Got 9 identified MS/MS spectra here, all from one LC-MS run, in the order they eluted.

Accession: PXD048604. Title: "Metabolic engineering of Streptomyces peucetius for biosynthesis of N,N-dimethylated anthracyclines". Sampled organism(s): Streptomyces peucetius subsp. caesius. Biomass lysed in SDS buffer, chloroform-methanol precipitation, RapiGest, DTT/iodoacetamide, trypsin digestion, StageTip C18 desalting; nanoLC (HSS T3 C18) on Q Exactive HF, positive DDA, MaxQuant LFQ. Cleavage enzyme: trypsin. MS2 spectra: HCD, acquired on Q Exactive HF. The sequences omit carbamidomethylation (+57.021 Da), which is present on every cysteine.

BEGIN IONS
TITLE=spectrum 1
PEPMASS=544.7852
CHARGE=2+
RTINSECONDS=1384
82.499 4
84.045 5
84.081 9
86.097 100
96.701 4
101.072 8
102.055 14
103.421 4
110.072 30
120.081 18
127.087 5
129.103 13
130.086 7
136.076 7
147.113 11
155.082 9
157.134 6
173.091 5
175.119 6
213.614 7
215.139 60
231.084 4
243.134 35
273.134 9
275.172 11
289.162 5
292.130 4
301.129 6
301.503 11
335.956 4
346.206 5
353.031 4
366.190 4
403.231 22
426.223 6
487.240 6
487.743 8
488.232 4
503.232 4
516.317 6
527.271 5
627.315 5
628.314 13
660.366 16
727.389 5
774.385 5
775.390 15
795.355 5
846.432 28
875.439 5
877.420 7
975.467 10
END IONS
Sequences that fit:
  IEADGSIGAGAK	99%
Calculated mass: 1087.5510 Da
Matched intensity: 61%
Labelled peaks: immonium E-H2O (84.045), immonium K-NH3 (84.081), immonium L/I (86.097), immonium E (102.055), y1-H2O (129.103), y1-NH3 (130.086), y1 (147.113), a2 (215.139), b2 (243.134), y3 (275.172), y4 (346.206), y5 (403.231), y11^2 (488.232), y6 (516.317), y8 (660.366), y9 (775.390), y10 (846.432), y11 (975.467)

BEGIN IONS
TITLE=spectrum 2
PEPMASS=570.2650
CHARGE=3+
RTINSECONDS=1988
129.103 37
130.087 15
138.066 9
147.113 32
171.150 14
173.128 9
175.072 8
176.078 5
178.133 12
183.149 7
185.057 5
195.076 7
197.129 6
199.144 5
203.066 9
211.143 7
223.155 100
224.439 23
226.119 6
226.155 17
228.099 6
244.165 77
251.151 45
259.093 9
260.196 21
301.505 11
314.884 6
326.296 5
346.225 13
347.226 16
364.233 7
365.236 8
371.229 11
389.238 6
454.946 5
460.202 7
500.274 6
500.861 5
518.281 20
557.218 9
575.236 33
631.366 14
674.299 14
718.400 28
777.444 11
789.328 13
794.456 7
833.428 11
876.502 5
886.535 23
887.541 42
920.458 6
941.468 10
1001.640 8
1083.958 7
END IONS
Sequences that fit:
  KTDDDVDSDSLEELK	99%
Calculated mass: 1707.7687 Da
Matched intensity: 33%
Labelled peaks: y1-H2O (129.103), y1-NH3 (130.087), y1 (147.113), y2 (260.196), y3-H2O (371.229), y3 (389.238), b4 (460.202), y4-H2O (500.274), y4 (518.281), b5-H2O (557.218), b5 (575.236), y5 (631.366), b6 (674.299), y6 (718.400), b7 (789.328), y7 (833.428), y8 (920.458)

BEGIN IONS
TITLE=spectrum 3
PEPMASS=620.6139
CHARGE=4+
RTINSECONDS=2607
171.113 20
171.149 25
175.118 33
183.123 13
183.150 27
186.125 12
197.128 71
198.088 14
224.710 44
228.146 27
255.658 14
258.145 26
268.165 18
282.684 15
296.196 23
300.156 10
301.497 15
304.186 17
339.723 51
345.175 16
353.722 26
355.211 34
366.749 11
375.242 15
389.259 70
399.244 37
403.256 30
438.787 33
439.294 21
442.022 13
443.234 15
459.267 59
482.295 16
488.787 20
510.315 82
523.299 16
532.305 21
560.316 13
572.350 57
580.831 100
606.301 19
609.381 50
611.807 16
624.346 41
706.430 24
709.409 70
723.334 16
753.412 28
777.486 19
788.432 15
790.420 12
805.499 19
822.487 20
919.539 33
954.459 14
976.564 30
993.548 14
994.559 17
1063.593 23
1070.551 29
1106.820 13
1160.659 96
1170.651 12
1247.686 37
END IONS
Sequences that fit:
  RAPGKPVVVASGLSPSGPIHLGNLR	99%
Calculated mass: 2478.4183 Da
Matched intensity: 61%
Labelled peaks: int(VA) (171.113), y1 (175.118), int(GK) (186.125), int(PV) (197.128), b2 (228.146), b5^2 (255.658), int(VAS) (258.145), int(GPI) (268.165), int(PVV) (296.196), b6^2 (304.186), int(SGLS) (345.175), b7^2 (353.722), y6^2 (355.211), b8^2 (403.256), y4 (459.267), y9^2 (488.787), b5 (510.315), y10-H2O^2 (523.299), y10^2 (532.305), y5 (572.350), y11^2 (580.831), y12^2 (624.346), b7 (706.430), y6 (709.409), y16^2 (788.432), b8 (805.499), y7 (822.487), y8 (919.539), y9 (976.564), y10 (1063.593), y11 (1160.659), y12 (1247.686)

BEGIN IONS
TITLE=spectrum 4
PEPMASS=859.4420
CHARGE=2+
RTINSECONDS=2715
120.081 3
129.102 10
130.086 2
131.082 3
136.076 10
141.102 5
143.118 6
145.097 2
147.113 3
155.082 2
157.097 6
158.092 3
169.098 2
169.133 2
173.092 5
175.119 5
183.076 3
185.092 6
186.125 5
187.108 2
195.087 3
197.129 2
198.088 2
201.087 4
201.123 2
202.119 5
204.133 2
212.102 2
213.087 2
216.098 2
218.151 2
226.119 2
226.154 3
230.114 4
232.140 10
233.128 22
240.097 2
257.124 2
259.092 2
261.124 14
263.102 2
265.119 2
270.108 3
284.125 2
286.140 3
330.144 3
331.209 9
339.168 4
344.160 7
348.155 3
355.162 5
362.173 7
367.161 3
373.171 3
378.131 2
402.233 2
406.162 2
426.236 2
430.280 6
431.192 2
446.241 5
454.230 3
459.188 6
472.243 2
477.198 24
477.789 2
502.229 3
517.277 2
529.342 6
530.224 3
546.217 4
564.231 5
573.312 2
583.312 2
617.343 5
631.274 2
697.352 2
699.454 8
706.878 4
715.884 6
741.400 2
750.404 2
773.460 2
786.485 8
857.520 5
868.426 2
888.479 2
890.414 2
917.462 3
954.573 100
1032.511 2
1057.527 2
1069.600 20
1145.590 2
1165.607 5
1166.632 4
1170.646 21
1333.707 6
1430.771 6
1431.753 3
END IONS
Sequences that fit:
  EASPYTDPASGIVVVGR	99%
Calculated mass: 1716.8683 Da
Matched intensity: 71%
Labelled peaks: int(VG-CO) (129.102), immonium Y (136.076), int(PA-CO) (141.102), int(VG) (157.097), y1-NH3 (158.092), int(PA) (169.098), a2 (173.092), y1 (175.119), b2-H2O (183.076), int(SP) (185.092), int(ASG-H2O) (198.088), b2 (201.087), int(DP) (213.087), int(ASG) (216.098), y2 (232.140), int(PY-CO) (233.128), int(PY) (261.124), int(YT) (265.119), b3-H2O (270.108), int(DPA) (284.125), int(SPY-H2O) (330.144), y3 (331.209), int(PYT-H2O) (344.160), int(SPY) (348.155), int(PYT) (362.173), b4-H2O (367.161), int(PASGI) (426.236), y4 (430.280), int(PYTD) (477.198), y10^2 (477.789), y5 (529.342), b5-H2O (530.224), b6-H2O (631.274), y7 (699.454), y14-H2O^2 (706.878), y14^2 (715.884), y15-H2O^2 (750.404), y8 (786.485), y9 (857.520), y10 (954.573), y11 (1069.600), y12 (1170.646), y13 (1333.707), y14 (1430.771)

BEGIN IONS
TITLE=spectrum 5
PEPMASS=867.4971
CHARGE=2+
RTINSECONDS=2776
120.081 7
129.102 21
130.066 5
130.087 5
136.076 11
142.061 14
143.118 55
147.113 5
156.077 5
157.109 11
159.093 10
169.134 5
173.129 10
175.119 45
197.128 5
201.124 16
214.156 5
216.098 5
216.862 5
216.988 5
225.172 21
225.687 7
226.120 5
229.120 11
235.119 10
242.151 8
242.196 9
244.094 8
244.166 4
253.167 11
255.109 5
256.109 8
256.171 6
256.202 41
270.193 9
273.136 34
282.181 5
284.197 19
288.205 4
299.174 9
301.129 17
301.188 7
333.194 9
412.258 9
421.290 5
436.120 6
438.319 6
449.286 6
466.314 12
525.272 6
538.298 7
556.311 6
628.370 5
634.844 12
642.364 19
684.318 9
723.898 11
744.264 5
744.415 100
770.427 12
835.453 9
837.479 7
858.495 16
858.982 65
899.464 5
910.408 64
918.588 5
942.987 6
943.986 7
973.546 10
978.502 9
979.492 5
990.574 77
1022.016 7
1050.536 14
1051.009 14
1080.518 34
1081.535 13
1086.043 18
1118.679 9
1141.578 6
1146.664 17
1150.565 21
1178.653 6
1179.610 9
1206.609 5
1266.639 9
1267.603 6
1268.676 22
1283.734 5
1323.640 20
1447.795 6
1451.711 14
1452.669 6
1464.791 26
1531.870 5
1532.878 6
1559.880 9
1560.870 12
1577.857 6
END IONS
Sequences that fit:
  RLPVPGAALDGVHYLR	99%
Calculated mass: 1732.9737 Da
Matched intensity: 40%
Labelled peaks: immonium Y (136.076), y1-H2O (157.109), y1 (175.119), int(PGA) (226.120), a2 (242.196), b2-NH3 (253.167), b2 (270.193), y2 (288.205), a4 (438.319), b4-NH3 (449.286), b4 (466.314), y12^2 (634.844), b13^2 (642.364), b14^2 (723.898), y6 (744.415), precursor-H2O^2 (858.495), precursor-NH3^2 (858.982), b10-NH3 (973.546), b10 (990.574), b12 (1146.664), y12 (1268.676), b13 (1283.734), y14 (1464.791), a15 (1531.870), a15 isotope (1532.878), b15 (1559.880), b15 isotope (1560.870)

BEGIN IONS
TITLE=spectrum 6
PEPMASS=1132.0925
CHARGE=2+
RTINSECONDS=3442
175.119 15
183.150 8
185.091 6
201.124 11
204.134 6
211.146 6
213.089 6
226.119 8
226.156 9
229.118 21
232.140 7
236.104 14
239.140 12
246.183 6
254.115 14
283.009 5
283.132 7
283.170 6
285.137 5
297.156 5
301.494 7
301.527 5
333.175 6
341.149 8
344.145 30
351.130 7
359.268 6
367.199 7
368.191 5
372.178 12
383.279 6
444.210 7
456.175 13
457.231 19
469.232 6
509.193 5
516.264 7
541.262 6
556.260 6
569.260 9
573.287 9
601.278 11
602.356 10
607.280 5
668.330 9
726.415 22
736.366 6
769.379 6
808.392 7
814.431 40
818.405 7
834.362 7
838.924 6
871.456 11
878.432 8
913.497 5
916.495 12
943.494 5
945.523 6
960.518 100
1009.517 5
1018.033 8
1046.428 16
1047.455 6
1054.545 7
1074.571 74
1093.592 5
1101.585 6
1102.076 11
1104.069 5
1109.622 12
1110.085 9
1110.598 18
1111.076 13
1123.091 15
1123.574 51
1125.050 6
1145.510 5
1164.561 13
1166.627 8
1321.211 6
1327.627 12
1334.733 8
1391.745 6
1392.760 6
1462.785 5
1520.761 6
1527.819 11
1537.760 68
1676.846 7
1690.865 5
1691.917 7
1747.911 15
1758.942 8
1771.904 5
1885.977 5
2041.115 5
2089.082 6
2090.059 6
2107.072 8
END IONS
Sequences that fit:
  DLDLLRPIYGQTAAYGHFGR	99%
Calculated mass: 2262.1546 Da
Matched intensity: 51%
Labelled peaks: y1 (175.119), int(PI-CO) (183.150), a2 (201.124), int(PI) (211.146), b2 (229.118), y2 (232.140), int(HF) (285.137), b3 (344.145), int(LLR) (383.279), b4 (457.231), y4 (516.264), y5-NH3 (556.260), y5 (573.287), b6 (726.415), y6 (736.366), y14^2 (769.379), y15-NH3^2 (838.924), y8 (878.432), y17^2 (960.518), y18-NH3^2 (1009.517), y18^2 (1018.033), y19^2 (1074.571), precursor-H2O^2 (1123.091), precursor-NH3^2 (1123.574), y11 (1164.561), y12 (1327.627), b14 (1527.819), y14 (1537.760), y15-NH3 (1676.846), b15 (1690.865), b16 (1747.911), b19 (2089.082)

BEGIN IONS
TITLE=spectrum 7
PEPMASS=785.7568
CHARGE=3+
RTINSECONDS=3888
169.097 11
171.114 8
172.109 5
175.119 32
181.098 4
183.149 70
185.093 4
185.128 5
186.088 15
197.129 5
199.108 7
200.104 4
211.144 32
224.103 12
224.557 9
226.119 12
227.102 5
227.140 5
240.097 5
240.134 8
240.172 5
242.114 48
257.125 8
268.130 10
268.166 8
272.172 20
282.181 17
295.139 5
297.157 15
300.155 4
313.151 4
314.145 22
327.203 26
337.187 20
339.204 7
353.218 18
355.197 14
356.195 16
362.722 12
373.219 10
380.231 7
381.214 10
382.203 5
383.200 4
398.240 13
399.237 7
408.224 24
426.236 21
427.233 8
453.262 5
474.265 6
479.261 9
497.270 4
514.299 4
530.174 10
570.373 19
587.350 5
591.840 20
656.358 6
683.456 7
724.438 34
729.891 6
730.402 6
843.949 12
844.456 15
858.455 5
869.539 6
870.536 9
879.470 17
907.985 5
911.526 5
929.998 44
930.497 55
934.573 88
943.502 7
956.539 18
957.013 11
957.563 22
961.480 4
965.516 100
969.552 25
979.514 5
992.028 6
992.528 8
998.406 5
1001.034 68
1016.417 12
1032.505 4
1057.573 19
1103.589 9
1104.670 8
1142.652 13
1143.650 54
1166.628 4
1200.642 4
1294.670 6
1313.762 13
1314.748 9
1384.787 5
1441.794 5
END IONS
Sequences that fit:
  SGPLAATADLFEGRPWVLTPTR	99%
Calculated mass: 2354.2383 Da
Matched intensity: 49%
Labelled peaks: y1 (175.119), b3-H2O (224.103), b3 (242.114), int(GPL) (268.166), int(PLA) (282.181), int(ADL) (300.155), a4 (327.203), b4-H2O (337.187), int(GPLA) (339.204), int(PLAA) (353.218), b4 (355.197), y3-NH3 (356.195), y3 (373.219), a5 (398.240), int(WVL) (399.237), b5-H2O (408.224), b5 (426.236), y4 (474.265), b6-H2O (479.261), b6 (497.270), y5 (587.350), y10^2 (591.840), y11^2 (656.358), y12^2 (729.891), y14^2 (843.949), y14^2 isotope (844.456), y15^2 (879.470), y16^2 (929.998), y16^2 isotope (930.497), y17-NH3^2 (957.013), y17^2 (965.516), y8 (969.552), b19^2 (992.028), y18-NH3^2 (992.528), y18^2 (1001.034), y19^2 (1057.573), y11-NH3 (1294.670)

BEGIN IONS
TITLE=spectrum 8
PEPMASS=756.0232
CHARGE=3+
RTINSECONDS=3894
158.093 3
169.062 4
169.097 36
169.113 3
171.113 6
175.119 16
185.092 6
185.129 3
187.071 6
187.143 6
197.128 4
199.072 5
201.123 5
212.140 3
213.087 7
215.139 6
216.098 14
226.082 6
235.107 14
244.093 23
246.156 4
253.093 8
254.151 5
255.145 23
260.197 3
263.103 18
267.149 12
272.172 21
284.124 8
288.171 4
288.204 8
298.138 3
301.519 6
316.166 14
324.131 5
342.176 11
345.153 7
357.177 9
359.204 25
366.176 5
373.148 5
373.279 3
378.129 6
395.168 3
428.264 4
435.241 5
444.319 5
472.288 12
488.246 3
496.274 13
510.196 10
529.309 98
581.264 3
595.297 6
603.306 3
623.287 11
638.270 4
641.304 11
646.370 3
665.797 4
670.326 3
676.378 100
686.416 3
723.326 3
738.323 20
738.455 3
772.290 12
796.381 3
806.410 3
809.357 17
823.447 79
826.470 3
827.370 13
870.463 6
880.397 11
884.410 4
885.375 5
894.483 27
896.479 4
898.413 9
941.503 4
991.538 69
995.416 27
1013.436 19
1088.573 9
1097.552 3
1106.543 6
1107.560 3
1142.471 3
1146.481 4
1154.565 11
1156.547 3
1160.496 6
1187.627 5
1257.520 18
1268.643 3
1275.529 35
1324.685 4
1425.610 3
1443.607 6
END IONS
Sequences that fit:
  EGGFLHDAADFDPAFFGISPR	99%
Calculated mass: 2265.0491 Da
Matched intensity: 78%
Labelled peaks: y1-NH3 (158.093), b2-H2O (169.062), int(PA) (169.097), int(GI) (171.113), y1 (175.119), int(SP) (185.092), b2 (187.071), int(IS) (201.123), int(DP) (213.087), a3 (216.098), b3-H2O (226.082), int(DF-CO) (235.107), b3 (244.093), int(HD) (253.093), y2-NH3 (255.145), int(DF) (263.103), y2 (272.172), int(DPA) (284.124), int(PAF) (316.166), int(HDA) (324.131), y3-NH3 (342.176), y3 (359.204), int(LHD) (366.176), b4-H2O (373.148), int(DFD) (378.129), int(HDAA) (395.168), y4 (472.288), y9^2 (496.274), y5 (529.309), b12^2 (638.270), b6 (641.304), y6 (676.378), b7-H2O (738.323), b8-H2O (809.357), y7 (823.447), b8 (827.370), b9-H2O (880.397), y8 (894.483), b9 (898.413), y9 (991.538), b10-H2O (995.416), b10 (1013.436), b11 (1160.496), b12-H2O (1257.520), b12 (1275.529), b14-H2O (1425.610), b14 (1443.607)

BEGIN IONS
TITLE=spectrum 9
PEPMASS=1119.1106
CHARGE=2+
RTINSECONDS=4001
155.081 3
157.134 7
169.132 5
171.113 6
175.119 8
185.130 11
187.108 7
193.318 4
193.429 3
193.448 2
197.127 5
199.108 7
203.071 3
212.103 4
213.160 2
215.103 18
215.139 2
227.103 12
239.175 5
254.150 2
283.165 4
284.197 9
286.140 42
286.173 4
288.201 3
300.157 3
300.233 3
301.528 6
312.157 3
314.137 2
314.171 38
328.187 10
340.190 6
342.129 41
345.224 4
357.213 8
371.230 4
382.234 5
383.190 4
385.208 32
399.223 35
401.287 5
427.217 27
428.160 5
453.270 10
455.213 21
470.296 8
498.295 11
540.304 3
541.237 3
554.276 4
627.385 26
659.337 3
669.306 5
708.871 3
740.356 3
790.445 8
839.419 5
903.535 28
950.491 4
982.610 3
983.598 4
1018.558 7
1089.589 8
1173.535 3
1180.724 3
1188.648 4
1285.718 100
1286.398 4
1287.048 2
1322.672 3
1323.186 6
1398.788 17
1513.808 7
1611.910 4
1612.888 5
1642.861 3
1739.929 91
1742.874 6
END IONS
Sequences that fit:
  VDVALPEDIPVADLYPEILR	99%
Calculated mass: 2236.1991 Da
Matched intensity: 80%
Labelled peaks: int(AL-CO) (157.134), int(PV-CO) (169.132), int(VA) (171.113), y1 (175.119), int(AL) (185.130), a2 (187.108), int(PV) (197.127), int(PE-CO) (199.108), b2 (215.103), int(PE) (227.103), int(VAL) (284.197), int(DVA) (286.140), a3 (286.173), y2 (288.201), int(ADL) (300.157), b3 (314.171), int(LPE) (340.190), int(PED) (342.129), a4 (357.213), int(PVAD) (383.190), b4 (385.208), int(DVAL) (399.223), y3 (401.287), int(PEIL) (453.270), int(LPED) (455.213), a5 (470.296), b5 (498.295), y5 (627.385), int(PVADLY) (659.337), y6 (790.445), b8 (839.419), y7 (903.535), y8 (1018.558), y9 (1089.589), y10 (1188.648), y11 (1285.718), y12 (1398.788), y13 (1513.808), y14 (1642.861), y15 (1739.929)